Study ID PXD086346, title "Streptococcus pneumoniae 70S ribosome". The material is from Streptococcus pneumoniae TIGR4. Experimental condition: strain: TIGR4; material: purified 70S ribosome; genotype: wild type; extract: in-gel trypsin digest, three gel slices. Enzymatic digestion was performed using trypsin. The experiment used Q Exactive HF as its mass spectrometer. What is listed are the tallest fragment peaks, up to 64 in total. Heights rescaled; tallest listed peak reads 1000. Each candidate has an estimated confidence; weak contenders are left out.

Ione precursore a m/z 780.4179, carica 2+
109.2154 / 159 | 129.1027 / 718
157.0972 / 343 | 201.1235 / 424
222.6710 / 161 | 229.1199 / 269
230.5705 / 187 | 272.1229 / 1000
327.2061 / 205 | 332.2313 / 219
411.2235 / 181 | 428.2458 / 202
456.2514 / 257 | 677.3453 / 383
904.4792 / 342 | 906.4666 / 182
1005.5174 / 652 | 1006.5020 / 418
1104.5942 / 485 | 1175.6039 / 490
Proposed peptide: GVDLAVTNLSEEGKK, firm
PTMs: none | Monoisotopic mass: 1558.8203 Da | Matched intensity: 77% | Protein match: Lipoprotein (SP_0845, A0A0H2UPF3) | Organism: Streptococcus pneumoniae | Observed mass: 1558.821 Da | Stretches of unproven order: G1-V2, N8-L9, S10-E12, G13-K15
Fragment matches: 129.1027: a2+, 157.0972: b2+, 201.1235: int VT, 229.1199: int DL, 272.1229: b3+, 332.2313: y3+, 456.2514: b5+, 677.3453: y6+, 904.4792: y8+, 1005.5174: y9+, 1104.5942: y10+, 1175.6039: y11+